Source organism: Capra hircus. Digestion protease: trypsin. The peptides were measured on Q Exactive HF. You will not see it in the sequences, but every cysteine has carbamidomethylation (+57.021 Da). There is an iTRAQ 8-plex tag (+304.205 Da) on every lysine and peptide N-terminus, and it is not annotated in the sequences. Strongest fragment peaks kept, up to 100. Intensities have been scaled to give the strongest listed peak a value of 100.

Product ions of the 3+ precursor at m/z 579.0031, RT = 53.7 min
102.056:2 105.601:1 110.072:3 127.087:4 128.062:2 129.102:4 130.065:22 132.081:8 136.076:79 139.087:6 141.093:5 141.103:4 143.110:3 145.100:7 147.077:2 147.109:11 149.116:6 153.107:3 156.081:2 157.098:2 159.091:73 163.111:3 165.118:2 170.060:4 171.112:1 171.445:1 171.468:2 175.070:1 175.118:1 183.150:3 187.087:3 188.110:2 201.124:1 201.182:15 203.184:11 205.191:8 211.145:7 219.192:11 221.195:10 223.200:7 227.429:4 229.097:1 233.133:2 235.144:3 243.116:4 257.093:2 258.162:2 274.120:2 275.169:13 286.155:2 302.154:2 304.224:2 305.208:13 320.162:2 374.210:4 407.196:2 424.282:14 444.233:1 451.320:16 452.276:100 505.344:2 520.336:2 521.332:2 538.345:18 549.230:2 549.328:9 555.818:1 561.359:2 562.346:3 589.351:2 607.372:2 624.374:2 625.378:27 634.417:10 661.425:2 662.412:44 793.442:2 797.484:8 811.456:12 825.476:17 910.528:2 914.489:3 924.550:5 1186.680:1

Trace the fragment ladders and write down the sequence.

The precursor ion (m/z 579.0031, charge 3+) has a neutral mass of 1733.987 Da.

y series, C-terminal residue first, counted from water plus a proton (19.018):
y1 451.320: +432.302 = K(+304.21)
y2 538.345: +87.025 = S
y3 625.378: +87.033 = S
y4 811.456: +186.078 = W
y5 910.528: +99.072 = V
y7 1186.680: +276.152 = a gap that fits L/I + Y (order open)
What is left from the last y ion to MH+: 548.31 = a gap that fits F + P, or L/I + M, after taking off the terminal +304.21 (order open)

b ladder, starting at 1.007 for a proton, read from the N-terminus:
b1 452.276: +451.269 = F with the terminal +304.21
b2 549.328: +97.052 = P
b3 662.412: +113.084 = L/I
b4 825.476: +163.064 = Y
b5 924.550: +99.074 = V

Result: FPIYVWSSK, 1733.997 Da (calculated). Caveat: nothing in these steps tells L from I.

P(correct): 99%
Explained peaks:
* 451.320 = y1
* 538.345 = y2
* 625.378 = y3
* 811.456 = y4
* 910.528 = y5
* 1186.680 = y7
* 452.276 = b1
* 549.328 = b2
* 662.412 = b3
* 825.476 = b4
* 924.550 = b5
* 520.336 = y2-H2O
* 607.372 = y3-H2O
* 793.442 = y4-H2O
* 424.282 = a1
* 521.332 = a2
* 634.417 = a3
* 797.484 = a4
* 147.077 = int(SS-CO)
* 175.070 = int(SS)
* 183.150 = int(PI-CO)
* 211.145 = int(PI)
* 286.155 = int(VW)
* 136.076 = Y immonium
* 159.091 = W immonium
* 305.208 = tag ion